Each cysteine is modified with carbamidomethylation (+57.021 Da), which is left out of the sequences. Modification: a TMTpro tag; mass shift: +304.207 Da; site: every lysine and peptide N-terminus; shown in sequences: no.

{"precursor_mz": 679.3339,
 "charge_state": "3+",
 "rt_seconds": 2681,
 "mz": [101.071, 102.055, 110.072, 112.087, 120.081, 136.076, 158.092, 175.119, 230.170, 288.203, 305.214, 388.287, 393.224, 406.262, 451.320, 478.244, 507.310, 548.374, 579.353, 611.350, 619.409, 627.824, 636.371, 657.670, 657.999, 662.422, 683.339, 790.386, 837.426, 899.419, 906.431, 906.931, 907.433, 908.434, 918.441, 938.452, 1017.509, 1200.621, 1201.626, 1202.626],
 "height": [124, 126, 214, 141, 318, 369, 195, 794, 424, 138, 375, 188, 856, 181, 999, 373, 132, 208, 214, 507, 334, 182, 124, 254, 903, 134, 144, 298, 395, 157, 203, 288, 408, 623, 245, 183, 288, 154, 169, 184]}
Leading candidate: TYRDDVGGNM[Oxidation]VDAFR [90%]
Calculated monoisotopic mass: 2034.9754 Da; Mass error: +2.2 ppm; Intensity explained: 42%; Backbone bonds with an ion: 4 of 14; Protein's organism: Arabidopsis thaliana; Stretches of unproven order: Y2-D5, V6-D12, A13-F14
Fragment matches: 112.087 immonium R-NH3 | 120.081 immonium F | 136.076 immonium Y | 158.092 y1-NH3 | 175.119 y1 | 305.214 whole tag | 393.224 y3 | 406.262 b1 | 478.244 b5++ | 657.999 precursor-CH4SO+++ | 918.441 y9-CH4SO | 938.452 b5-NH3 | 1017.509 y10-CH4SO

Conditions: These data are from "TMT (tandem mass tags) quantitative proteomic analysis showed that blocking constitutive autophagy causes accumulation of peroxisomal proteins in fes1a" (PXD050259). Material from Arabidopsis thaliana was analysed. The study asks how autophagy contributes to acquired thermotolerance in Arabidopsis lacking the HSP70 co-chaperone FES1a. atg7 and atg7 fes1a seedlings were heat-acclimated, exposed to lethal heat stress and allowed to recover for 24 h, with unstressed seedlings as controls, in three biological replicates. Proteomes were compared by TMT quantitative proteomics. Sample conditions: material: seedlings; medium: MS solid medium. The protein sample was treated with trypsin for digestion. The instrument was Q Exactive HF, and the fragmentation method was HCD.